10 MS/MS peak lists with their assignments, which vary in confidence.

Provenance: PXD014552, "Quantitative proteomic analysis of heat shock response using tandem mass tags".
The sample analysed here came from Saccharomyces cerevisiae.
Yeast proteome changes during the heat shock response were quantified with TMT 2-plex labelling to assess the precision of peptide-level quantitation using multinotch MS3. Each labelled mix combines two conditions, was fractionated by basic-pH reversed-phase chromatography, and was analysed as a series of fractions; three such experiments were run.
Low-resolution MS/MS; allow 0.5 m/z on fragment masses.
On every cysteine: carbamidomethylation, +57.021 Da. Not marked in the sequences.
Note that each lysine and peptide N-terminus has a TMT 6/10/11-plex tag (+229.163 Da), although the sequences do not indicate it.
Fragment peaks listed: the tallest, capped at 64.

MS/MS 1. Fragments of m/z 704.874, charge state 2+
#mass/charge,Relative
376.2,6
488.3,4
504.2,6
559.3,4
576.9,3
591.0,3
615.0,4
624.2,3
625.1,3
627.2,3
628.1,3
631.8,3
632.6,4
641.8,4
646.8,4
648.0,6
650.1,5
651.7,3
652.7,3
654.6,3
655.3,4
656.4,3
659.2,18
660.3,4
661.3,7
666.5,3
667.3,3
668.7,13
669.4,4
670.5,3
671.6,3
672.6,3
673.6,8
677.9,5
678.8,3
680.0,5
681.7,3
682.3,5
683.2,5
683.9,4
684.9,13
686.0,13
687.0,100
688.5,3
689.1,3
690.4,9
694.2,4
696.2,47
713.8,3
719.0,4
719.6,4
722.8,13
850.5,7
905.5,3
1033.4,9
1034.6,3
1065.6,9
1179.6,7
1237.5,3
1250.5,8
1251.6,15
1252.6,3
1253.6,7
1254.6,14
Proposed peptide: NGSACWQK
Estimated probability: 99%
Chemical formula: C55[13C]8H99N15[15N]2O17S; Monoisotopic mass: 1407.7335 Da; Protein match: Choline kinase (CKI1, P20485); Residues: 259-266
What each peak is: 376.2 -> y1 | 488.3 -> b3 | 504.2 -> y2 | 559.3 -> b4 | 690.4 -> y3 | 696.2 -> p-H2O(2+) | 850.5 -> y4 | 905.5 -> b6 | 1033.4 -> b7 | 1034.6 -> b7 iso1 | 1065.6 -> y7

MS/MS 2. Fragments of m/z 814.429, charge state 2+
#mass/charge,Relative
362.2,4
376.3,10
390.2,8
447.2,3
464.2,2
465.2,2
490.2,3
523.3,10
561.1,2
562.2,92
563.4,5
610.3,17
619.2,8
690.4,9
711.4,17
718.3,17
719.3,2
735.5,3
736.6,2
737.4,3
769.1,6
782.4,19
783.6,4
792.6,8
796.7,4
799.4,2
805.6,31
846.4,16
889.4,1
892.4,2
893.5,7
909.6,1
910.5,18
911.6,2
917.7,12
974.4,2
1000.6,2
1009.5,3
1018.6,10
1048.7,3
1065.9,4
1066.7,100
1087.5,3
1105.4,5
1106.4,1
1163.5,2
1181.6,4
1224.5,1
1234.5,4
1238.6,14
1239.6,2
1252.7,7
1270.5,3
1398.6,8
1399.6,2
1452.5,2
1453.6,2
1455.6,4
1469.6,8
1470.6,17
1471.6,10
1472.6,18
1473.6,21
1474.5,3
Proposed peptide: CGDGVQATSFK
Estimated probability: 99%
Chemical formula: C64[13C]8H116N16[15N]2O22S; Monoisotopic mass: 1626.8441 Da; Protein match: H/ACA ribonucleoprotein complex subunit GAR1 (GAR1, P28007); Residues: 94-104
What each peak is: 362.2 -> a1 | 376.3 -> y1 | 390.2 -> b1 | 447.2 -> b2 | 523.3 -> y2 | 562.2 -> b3 | 563.4 -> b3 iso1 | 610.3 -> y3 | 619.2 -> b4 | 690.4 -> a5 | 711.4 -> y4 | 718.3 -> b5 | 719.3 -> b5 iso1 | 782.4 -> y5 | 783.6 -> y5 iso1 | 805.6 -> p-H2O(2+) | 846.4 -> b6 | 892.4 -> y6-H2O | 893.5 -> y6-NH3 | 910.5 -> y6 | 911.6 -> y6 iso1 | 1009.5 -> y7 | 1018.6 -> b8 | 1048.7 -> y8-H2O | 1066.7 -> y8 | 1087.5 -> b9-H2O | 1105.4 -> b9 | 1106.4 -> b9 iso1 | 1181.6 -> y9 | 1234.5 -> b10-H2O | 1238.6 -> y10 | 1239.6 -> y10 iso1 | 1252.7 -> b10

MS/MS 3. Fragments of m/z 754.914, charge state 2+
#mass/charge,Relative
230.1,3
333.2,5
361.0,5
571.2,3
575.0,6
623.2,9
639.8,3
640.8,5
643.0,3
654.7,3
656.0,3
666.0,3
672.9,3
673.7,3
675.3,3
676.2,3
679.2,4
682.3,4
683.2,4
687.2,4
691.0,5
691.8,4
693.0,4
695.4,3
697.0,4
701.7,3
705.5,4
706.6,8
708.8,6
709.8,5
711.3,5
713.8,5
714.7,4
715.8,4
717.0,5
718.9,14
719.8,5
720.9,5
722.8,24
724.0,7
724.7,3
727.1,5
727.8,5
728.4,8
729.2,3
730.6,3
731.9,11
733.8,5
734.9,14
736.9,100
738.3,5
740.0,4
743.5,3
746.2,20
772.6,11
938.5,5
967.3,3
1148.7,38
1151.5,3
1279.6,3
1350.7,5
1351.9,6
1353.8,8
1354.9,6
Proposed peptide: MPISEVCSK
Estimated probability: 85%
Chemical formula: C59[13C]8H115N13[15N]2O19S2; Monoisotopic mass: 1507.8144 Da; Protein match: SEH-associated protein 4 (SEA4, P38164); Residues: 396-404
What each peak is: 333.2 -> a1 | 575.0 -> y8(2+) | 623.2 -> y3 | 705.5 -> y4-NH3 | 722.8 -> y4 | 746.2 -> p-H2O(2+) | 938.5 -> y6 | 1148.7 -> y8

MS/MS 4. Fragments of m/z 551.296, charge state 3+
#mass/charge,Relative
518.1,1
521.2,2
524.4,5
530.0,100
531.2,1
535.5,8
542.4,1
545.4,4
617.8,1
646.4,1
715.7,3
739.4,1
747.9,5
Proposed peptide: unidentified

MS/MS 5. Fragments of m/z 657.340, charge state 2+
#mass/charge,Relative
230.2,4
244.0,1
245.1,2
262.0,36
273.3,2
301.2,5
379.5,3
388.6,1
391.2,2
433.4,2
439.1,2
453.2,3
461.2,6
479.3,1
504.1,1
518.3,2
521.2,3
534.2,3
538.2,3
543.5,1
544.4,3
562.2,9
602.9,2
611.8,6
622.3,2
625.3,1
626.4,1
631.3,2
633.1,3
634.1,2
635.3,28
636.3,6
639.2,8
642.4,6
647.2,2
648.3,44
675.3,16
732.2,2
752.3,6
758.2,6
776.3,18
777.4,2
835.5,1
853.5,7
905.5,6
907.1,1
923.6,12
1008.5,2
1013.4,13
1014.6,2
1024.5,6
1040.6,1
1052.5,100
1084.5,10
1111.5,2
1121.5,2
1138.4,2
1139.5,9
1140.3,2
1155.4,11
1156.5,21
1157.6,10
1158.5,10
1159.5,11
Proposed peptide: ACTLTFESR
Estimated probability: 99%
Chemical formula: C53[13C]4H93N14[15N]O18S; Monoisotopic mass: 1312.6648 Da; Protein match: Vacuolar membrane protease (PFF1, P38244); Residues: 834-842
What each peak is: 245.1 -> y2-NH3 | 262.0 -> y2 | 301.2 -> b1 | 391.2 -> y3 | 433.4 -> a2 | 461.2 -> b2 | 521.2 -> y4-NH3 | 534.2 -> a3 | 538.2 -> y4 | 544.4 -> b3-H2O | 562.2 -> b3 | 639.2 -> y5 | 648.3 -> p-H2O(2+) | 675.3 -> b4 | 752.3 -> y6 | 776.3 -> b5 | 777.4 -> b5 iso1 | 853.5 -> y7 | 905.5 -> b6-H2O | 923.6 -> b6 | 1013.4 -> y8 | 1014.6 -> y8 iso1 | 1024.5 -> a7 | 1052.5 -> b7 | 1139.5 -> b8 | 1140.3 -> b8 iso1

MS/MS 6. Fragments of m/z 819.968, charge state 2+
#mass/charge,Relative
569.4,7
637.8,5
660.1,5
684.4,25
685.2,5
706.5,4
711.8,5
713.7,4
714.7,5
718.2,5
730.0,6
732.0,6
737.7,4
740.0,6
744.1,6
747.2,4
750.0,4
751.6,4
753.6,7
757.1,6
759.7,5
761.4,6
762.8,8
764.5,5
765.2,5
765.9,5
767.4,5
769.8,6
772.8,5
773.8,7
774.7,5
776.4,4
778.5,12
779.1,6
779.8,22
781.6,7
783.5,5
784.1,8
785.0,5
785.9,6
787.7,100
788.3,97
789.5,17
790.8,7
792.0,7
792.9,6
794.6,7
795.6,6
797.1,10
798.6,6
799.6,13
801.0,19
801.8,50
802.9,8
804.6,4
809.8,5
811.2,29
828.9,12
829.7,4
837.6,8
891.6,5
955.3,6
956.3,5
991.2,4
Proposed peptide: unknown

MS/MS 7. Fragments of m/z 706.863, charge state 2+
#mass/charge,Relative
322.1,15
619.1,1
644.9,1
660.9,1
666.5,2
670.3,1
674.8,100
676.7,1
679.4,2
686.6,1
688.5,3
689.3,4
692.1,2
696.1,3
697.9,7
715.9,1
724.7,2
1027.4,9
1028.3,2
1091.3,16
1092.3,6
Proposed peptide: not identified

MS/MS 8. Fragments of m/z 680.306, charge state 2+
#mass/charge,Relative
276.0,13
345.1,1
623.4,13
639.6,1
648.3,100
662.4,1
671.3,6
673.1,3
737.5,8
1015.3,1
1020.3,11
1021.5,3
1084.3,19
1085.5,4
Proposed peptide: unidentified

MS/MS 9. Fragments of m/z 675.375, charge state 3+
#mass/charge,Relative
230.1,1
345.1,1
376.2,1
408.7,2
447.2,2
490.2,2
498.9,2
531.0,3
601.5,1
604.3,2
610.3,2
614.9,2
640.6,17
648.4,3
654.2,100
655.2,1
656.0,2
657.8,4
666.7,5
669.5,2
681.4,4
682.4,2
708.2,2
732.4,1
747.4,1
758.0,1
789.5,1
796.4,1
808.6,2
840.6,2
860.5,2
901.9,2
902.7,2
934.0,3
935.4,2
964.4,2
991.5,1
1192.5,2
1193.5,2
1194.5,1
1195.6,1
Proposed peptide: unidentified

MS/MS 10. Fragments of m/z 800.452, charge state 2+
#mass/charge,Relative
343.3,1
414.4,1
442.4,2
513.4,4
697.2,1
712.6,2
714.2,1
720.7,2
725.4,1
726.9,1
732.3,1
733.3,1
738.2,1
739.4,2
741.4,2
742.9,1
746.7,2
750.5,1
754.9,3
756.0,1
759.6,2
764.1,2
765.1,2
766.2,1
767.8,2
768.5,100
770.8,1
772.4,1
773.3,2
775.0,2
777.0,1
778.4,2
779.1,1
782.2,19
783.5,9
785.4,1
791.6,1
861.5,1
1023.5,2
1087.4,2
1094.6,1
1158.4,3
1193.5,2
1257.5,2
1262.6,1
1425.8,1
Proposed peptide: unidentified